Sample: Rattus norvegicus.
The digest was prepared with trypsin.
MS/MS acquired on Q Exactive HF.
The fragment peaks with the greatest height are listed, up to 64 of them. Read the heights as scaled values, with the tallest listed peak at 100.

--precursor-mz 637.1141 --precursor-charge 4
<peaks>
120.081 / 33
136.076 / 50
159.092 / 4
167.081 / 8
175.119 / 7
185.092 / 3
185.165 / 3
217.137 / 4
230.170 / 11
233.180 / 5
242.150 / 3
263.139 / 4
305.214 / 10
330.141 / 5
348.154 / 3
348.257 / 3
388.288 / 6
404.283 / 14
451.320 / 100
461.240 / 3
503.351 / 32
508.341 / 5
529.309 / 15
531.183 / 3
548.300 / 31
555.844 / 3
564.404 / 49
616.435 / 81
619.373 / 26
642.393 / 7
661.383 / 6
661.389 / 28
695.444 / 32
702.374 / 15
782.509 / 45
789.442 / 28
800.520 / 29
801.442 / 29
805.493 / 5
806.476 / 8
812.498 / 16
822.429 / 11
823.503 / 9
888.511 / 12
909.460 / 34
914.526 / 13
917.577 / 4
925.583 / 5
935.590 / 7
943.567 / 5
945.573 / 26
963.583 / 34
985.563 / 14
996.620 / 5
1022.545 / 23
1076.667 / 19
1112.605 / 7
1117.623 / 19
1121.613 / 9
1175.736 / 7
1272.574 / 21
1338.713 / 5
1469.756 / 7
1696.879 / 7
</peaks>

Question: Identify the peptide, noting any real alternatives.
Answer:
- (+304.21)-VVLPSYLVNGGDGFQMIK(+304.21) (near certain, 99%)

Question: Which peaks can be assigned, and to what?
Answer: y1 (451.32), b3 (616.44), Imm-Y (136.08), y2 (564.40), b5-H2O (782.51), b6 (963.58), Imm-F (120.08), y3 (695.44), b2 (503.35), b5 (800.52), b6-H2O (945.57), b7 (1076.67), b1 (404.28), tag ion (305.21), y4 (823.50), y4-NH3 (806.48), internal-PS-H2O (167.08), b8 (1175.74), a6 (935.59), y4-H2O (805.49), internal-PS (185.09), internal-PSY (348.15), internal-LPSY (461.24)

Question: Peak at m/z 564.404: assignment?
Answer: The annotation at m/z 564.404 is y2, which stands for the last 2 residues (IK), charge 1+.

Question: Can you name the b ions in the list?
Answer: b1, b2, b3, b5, b6, b7 and b8.